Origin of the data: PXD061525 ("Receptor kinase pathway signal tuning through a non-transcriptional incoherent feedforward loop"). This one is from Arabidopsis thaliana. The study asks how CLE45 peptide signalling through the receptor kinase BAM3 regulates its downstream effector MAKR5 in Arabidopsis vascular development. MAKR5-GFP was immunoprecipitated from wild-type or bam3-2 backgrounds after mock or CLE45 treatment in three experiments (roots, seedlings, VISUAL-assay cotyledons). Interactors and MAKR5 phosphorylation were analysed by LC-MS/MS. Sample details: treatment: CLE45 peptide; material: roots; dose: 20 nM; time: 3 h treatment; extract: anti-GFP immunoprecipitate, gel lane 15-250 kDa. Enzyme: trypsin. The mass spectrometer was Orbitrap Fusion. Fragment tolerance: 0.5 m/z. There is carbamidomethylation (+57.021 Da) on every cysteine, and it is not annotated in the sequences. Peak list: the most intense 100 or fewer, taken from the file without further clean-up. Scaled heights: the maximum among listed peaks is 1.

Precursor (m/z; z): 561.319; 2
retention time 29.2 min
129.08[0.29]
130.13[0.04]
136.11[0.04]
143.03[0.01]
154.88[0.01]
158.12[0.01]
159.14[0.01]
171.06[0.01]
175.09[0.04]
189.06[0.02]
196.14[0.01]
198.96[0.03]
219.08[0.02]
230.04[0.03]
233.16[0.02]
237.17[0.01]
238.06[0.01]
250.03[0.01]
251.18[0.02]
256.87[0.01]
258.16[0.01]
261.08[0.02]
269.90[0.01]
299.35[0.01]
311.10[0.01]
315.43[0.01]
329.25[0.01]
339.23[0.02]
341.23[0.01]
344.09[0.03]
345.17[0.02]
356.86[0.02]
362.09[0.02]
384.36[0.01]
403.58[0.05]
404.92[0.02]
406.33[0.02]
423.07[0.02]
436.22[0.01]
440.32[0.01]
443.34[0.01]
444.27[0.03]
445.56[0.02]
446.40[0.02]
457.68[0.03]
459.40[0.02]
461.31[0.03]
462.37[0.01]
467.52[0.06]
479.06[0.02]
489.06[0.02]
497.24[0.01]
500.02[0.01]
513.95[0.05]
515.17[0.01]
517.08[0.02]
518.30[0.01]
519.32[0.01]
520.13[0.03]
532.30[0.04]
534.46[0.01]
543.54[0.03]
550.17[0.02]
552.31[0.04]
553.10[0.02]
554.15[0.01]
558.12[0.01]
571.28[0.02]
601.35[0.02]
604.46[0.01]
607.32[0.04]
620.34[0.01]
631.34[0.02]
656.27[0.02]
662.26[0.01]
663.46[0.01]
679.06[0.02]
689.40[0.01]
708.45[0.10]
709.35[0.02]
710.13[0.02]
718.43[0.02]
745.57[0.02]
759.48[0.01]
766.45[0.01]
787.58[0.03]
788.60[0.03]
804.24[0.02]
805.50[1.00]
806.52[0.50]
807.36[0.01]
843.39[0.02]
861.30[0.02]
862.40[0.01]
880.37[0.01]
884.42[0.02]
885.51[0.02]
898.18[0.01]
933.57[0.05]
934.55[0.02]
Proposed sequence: STKPTYVAVR
Assignment confidence: 99%
Order taken from the database: S1-T2, V7-V9
Annotation: 129.08 [y2-H2O++ or y2-NH3++]; 136.11 [Y immonium]; 175.09 [y1]; 189.06 [b2]; 444.27 [y4]; 552.31 [precursor-H2O++]; 607.32 [y5]; 708.45 [y6]; 709.35 [y6 13C]; 805.50 [y7]; 806.52 [y7 13C]; 933.57 [y8]; 934.55 [y8 13C]